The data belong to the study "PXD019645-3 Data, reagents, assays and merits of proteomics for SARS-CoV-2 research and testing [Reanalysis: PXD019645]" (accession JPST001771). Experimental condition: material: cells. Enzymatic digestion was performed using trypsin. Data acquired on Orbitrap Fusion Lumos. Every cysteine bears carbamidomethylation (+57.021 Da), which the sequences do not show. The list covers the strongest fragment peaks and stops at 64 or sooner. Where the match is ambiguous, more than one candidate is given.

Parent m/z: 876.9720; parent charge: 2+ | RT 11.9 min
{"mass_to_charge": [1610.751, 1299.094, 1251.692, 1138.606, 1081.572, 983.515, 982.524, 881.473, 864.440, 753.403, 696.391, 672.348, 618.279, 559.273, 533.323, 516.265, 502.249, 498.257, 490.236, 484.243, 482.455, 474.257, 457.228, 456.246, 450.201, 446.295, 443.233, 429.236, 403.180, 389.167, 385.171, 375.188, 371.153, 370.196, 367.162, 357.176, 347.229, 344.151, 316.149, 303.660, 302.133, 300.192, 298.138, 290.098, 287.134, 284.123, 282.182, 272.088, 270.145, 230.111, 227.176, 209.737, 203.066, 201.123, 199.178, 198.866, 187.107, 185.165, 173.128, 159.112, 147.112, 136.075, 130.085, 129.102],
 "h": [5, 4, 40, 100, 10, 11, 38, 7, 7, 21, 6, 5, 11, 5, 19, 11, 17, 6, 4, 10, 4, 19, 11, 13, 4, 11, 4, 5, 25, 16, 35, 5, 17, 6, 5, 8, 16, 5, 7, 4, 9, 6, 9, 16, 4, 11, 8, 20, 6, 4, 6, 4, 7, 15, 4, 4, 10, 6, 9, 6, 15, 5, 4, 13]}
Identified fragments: 147.112 y1 +K; 347.229 y3 +TV; 446.295 y4 +V; 533.323 y5 +S; 696.391 y6 +Y; 753.403 y7 +G; 881.473 y8 +Q; 982.524 y9 +T; 1081.572 y10 +V; 1138.606 y11 +G; 1251.692 y12 +I; 187.107 b2 +VS; 302.133 b3 +D; 389.167 b4 +S; 502.249 b5 +L; 672.348 b7 +IG; 129.102 y1-H2O; 130.085 y1-NH3; 864.440 y8-NH3; 284.123 b3-H2O; 371.153 b4-H2O; 484.243 b5-H2O; 983.515 b10-NH3; 159.112 a2; 474.257 a5; 173.128 int. SL-CO; 199.178 int. LI-CO; 201.123 int. SL; 203.066 int. SD; 227.176 int. LI; 230.111 int. TQ; 272.088 int. SDS-H2O; 282.182 int. VTV-H2O; 287.134 int. TQG; 290.098 int. SDS; 298.138 int. DSL-H2O; 300.192 int. VTV; 316.149 int. DSL; 403.180 int. SDSL; 429.236 int. DSLI; 136.075 imm. Y
Interpretation: VSDSLIGVTQGYSVTVK (confident, 99%)
Molecular formula: C77H129N19O27
Matched intensity: 77%
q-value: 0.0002
Precursor neutral mass: 1751.929 Da
Order not fixed by the main ion series: V1-S2, T15-V16